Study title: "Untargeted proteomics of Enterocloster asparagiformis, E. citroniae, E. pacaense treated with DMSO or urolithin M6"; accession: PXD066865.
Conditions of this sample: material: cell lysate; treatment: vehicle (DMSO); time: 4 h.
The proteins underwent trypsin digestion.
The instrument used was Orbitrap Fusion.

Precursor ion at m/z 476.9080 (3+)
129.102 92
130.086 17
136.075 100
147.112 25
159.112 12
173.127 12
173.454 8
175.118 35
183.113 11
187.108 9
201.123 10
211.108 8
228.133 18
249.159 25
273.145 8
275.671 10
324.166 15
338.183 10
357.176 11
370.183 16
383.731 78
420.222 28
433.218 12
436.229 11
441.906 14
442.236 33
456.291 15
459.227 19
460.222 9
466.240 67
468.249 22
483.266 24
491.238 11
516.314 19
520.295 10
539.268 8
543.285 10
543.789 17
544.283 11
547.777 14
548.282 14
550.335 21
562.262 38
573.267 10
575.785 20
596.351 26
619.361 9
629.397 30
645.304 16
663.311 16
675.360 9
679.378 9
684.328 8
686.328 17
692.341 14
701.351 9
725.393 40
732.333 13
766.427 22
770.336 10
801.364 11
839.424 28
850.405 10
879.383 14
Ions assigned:
129.102 → y1-H2O
130.086 → y1-NH3
147.112 → y1
275.671 → y4 2+
433.218 → b3
550.335 → y4
562.262 → b4
645.304 → b5-H2O
663.311 → b5
679.378 → y5
732.333 → b6-H2O
879.383 → b7
Call: [Formyl]-FRTETSEFQKK
Confidence: 25%
Close rivals: FRT[Formyl]ETSEFQKK (10%)
Neutral mass: 1427.702 Da